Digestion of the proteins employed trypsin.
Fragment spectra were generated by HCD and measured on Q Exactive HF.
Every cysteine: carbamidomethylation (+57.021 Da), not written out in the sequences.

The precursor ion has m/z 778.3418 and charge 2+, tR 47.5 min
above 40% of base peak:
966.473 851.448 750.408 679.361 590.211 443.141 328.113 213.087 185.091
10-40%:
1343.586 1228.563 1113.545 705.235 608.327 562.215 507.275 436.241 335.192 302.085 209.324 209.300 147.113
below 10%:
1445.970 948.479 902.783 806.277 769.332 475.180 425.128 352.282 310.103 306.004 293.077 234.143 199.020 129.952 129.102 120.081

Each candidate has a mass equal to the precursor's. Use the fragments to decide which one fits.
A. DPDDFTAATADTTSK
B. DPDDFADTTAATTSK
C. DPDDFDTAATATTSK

Best fit: C
The b and y ions that match come to 12 for A, 14 for B and 19 for C.

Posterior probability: 99%
Explained peaks: [(120.08, "imm F"), (129.10, "y1-H2O"), (147.11, "y1"), (185.09, "a2"), (213.09, "b2"), (234.14, "y2"), (310.10, "b3-H2O"), (328.11, "b3"), (335.19, "y3"), (425.13, "b4-H2O"), (436.24, "y4"), (443.14, "b4"), (475.18, "internal PDDF"), (507.28, "y5"), (562.22, "a5"), (590.21, "b5"), (608.33, "y6"), (679.36, "y7"), (705.24, "b6"), (750.41, "y8"), (769.33, "precursor-H2O++"), (806.28, "b7"), (851.45, "y9"), (948.48, "y10-H2O"), (966.47, "y10"), (1113.55, "y11"), (1228.56, "y12"), (1343.59, "y13")]